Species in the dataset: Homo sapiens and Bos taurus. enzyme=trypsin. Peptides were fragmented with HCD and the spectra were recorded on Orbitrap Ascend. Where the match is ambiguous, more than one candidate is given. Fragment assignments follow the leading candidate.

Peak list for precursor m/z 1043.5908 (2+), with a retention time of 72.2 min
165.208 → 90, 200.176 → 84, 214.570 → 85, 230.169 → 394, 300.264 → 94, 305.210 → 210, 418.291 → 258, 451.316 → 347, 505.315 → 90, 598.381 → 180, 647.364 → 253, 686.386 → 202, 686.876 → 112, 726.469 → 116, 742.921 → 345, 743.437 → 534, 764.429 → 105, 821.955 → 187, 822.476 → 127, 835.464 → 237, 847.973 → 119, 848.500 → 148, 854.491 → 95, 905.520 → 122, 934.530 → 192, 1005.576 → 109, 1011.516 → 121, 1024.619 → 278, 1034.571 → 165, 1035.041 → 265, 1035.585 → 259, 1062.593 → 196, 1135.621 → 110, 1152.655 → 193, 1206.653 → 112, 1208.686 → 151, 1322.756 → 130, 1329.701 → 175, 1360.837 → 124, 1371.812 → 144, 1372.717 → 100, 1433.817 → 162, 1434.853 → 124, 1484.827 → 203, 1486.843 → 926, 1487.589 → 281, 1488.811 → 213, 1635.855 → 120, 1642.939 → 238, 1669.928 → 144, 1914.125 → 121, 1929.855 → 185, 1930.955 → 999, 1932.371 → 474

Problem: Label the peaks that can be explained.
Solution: 305.210 is whole tag, 418.291 is b1, 451.316 is y1, 598.381 is y2, 764.429 is b4, 835.464 is b5, 854.491 is y4, 934.530 is b6, 1024.619 is y6, 1034.571 is precursor-H2O++, 1062.593 is b7, 1135.621 is y7-NH3, 1152.655 is y7, 1322.756 is y9, 1488.811 is b11, 1635.855 is b12

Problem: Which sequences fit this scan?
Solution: [+304.2071]-LSQMAVQGLQQFK[+304.2071]
Est. probability: 99%

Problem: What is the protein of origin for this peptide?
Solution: Translocation protein SEC63 homolog (SEC63, Q9UGP8, Homo sapiens), residues 369 to 381; number of other genes with the same peptide: 1.

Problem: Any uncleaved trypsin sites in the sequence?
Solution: Count: 0.

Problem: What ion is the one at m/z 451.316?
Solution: m/z 451.316 = y1; the last residue (K), charge 1+.